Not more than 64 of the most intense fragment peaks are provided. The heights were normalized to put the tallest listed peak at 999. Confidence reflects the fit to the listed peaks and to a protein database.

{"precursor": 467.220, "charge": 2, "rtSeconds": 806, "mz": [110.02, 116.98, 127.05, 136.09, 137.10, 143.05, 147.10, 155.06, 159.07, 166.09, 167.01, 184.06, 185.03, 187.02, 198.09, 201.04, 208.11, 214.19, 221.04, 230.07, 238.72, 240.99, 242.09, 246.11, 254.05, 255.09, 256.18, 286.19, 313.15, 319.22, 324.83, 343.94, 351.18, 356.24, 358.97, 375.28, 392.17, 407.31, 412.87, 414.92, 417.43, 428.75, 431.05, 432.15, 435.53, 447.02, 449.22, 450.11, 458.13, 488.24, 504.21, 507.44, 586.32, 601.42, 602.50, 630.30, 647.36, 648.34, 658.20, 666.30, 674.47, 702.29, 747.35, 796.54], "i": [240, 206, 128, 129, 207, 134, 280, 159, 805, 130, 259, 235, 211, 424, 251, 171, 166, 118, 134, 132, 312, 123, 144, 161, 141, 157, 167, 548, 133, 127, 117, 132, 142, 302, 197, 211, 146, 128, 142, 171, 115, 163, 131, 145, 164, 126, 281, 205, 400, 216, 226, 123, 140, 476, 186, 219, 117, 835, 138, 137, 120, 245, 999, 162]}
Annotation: {"a2": 159.07, "b2": 187.02, "y2 or b3": 286.19, "y5++": 324.83, "p-H2O++": 458.13, "y4": 488.24, "b6-H2O or y5-H2O": 630.30, "y5": 648.34, "y6": 747.35}
Peptide call: SVVC(cam)SDTR(+10), near certain, 99%
Modified residues: carbamidomethylation on C4 and a heavy SILAC label on R8 | Calculated mass: 932.4261 Da | Share of listed intensity explained: 32% | Bond coverage: 3 of 7 | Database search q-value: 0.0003 | Protein match: STING ER exit protein (STEEP1, Q9H5V9) | Species: Homo sapiens | Precursor neutral mass: 932.425 Da | Order taken from the database: S1-V2, S5-R8

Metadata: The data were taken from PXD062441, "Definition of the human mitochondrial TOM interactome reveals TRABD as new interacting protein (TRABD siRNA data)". The biological source of the sample is Homo sapiens. Recorded for this sample: strain: HEK293 Flp-In T-REx; material: whole cell lysate; medium: SILAC DMEM high glucose with 10% dialyzed FBS; time: 72 h after siRNA transfection; silac mix: TRABD siRNA versus non-targeting siRNA. Proteins were cut into peptides with trypsin. Precursors were fragmented using HCD; instrument: Orbitrap Ascend. Fragment masses are of low resolution, good to about 0.5 m/z.